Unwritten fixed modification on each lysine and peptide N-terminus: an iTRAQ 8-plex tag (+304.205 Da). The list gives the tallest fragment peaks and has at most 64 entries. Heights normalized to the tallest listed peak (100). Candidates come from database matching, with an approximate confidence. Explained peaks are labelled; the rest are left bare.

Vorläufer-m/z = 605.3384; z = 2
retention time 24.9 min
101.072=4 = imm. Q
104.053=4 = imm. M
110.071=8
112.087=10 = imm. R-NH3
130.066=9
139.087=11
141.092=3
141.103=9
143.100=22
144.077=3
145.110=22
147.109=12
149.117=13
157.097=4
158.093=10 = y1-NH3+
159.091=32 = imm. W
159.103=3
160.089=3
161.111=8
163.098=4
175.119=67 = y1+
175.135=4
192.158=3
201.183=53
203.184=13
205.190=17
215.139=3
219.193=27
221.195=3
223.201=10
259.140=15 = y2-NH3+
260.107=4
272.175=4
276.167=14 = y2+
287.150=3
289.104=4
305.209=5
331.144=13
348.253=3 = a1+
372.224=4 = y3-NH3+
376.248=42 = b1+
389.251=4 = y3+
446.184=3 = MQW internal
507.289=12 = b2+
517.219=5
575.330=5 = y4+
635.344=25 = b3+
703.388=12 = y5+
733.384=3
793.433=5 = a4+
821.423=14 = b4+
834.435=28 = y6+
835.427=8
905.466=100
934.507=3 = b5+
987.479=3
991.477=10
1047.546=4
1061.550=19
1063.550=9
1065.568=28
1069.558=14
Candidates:
1) AMQWITR, probability 99%
Formula: C47[13C]7H88N15[15N]O13S | Mass error: -1.7 ppm | Intensity explained: 39% | Cleavages seen: 6 of 6 | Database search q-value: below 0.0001 | From protein: Phosphofructokinase domain-containing protein (A0A3Q1G0C7) | Protein positions: 111-117 | Species: Acanthochromis polyacanthus | Residues whose order the peaks leave open: none

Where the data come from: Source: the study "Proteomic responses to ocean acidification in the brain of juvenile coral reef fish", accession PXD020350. Organism of origin: Acanthochromis polyacanthus. Experimental condition: material: whole brain; time: juvenile, 5 weeks old; extract: protein, tryptic peptides, SCX fractionated; mixed channels: control and elevated CO2 (short-term, long-term, inter-generational) for sensitive and tolerant parental phenotypes. Proteins were proteolysed with trypsin. MS/MS acquired on Q Exactive HF.